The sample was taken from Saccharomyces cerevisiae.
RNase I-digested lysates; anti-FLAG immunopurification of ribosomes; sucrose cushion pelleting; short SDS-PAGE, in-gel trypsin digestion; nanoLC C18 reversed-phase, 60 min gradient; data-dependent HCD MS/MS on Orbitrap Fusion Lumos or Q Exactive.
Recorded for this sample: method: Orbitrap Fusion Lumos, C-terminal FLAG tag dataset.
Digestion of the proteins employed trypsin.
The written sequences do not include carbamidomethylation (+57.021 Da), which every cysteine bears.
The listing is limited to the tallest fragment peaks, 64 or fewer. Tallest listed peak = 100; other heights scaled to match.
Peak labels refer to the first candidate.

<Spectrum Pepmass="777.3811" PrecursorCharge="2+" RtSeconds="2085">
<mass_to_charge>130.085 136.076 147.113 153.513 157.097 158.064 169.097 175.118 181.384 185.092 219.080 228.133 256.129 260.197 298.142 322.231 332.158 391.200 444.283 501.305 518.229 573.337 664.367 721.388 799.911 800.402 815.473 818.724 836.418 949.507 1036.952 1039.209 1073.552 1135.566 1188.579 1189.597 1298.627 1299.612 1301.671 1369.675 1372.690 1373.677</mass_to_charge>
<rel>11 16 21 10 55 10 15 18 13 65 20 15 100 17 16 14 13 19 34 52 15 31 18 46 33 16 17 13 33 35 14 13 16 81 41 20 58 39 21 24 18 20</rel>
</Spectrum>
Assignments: 147.113 y1 +K, 260.197 y2 +I, 444.283 y4 +PS, 501.305 y5 +G, 664.367 y6 +Y, 721.388 y7 +G, 836.418 y8 +D, 949.507 y9 +I, 1135.566 y11 +GE, 1298.627 y12 +Y, 1369.675 y13 +A, 185.092 b2 +SP, 256.129 b3 +A, 130.085 y1-NH3, 157.097 a2, 228.133 a3, 169.097 PA internal, 332.158 PAY internal, 518.229 PAYGE internal, 136.076 imm. Y
Interpretation: SPAYGEIDGYGPSIK (confidence 99%)
PTMs: none
Calculated monoisotopic mass: 1552.7409 Da
Error: +4.3 ppm
Intensity explained: 62%
Backbone bonds with an ion: 11 of 14
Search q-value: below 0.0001
Protein's organism: Saccharomyces cerevisiae
Order not shown by the fragments: S1-P2, G5-E6, P12-S13